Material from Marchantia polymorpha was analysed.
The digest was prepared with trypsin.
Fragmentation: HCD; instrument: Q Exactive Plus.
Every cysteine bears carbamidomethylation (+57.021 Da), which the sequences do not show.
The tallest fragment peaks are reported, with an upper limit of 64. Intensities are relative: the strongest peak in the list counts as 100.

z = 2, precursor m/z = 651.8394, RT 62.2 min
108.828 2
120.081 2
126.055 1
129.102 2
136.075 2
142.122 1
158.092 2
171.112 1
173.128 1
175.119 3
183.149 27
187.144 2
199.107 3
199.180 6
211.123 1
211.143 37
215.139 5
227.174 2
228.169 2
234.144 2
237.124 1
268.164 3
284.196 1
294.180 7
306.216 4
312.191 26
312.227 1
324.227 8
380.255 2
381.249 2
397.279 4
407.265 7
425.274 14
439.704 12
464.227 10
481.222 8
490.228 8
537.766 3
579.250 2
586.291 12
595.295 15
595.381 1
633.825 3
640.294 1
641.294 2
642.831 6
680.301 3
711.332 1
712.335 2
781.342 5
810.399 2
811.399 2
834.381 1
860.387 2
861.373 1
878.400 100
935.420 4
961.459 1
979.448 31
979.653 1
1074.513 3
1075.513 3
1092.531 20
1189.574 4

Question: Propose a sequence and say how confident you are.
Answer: LPLTPTTDMASR (confidence 99%)

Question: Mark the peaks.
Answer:
* 158.092 = y1-NH3
* 171.112 = internal TP-CO
* 175.119 = y1
* 183.149 = a2
* 187.144 = internal LT-CO
* 199.107 = internal TP
* 211.143 = b2
* 215.139 = internal LT
* 294.180 = internal PLT-H2O
* 306.216 = b3-H2O
* 312.191 = internal PLT
* 324.227 = b3
* 397.279 = a4
* 407.265 = b4-H2O
* 425.274 = b4
* 439.704 = y8++
* 464.227 = y4
* 481.222 = y9-H2O++
* 490.228 = y9++
* 537.766 = y10-H2O++
* 579.250 = y5
* 586.291 = y11-H2O++
* 595.295 = y11++
* 642.831 = precursor-H2O++
* 680.301 = y6
* 781.342 = y7
* 860.387 = y8-H2O
* 861.373 = y8-NH3
* 878.400 = y8
* 979.448 = y9
* 1074.513 = y10-H2O
* 1075.513 = y10-NH3
* 1092.531 = y10
* 1189.574 = y11

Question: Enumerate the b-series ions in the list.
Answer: b2, b3 and b4.

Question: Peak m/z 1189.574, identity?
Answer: The identity of the m/z 1189.574 peak is y11: the last 11 residues (PLTPTTDMASR), charge 1+.

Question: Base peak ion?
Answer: Ion y8 is the peak at m/z 878.400: the last 8 residues (PTTDMASR), charge 1+.

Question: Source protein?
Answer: PX domain-containing protein (AXG93_115s1410, A0A176W754), residues 264 to 275.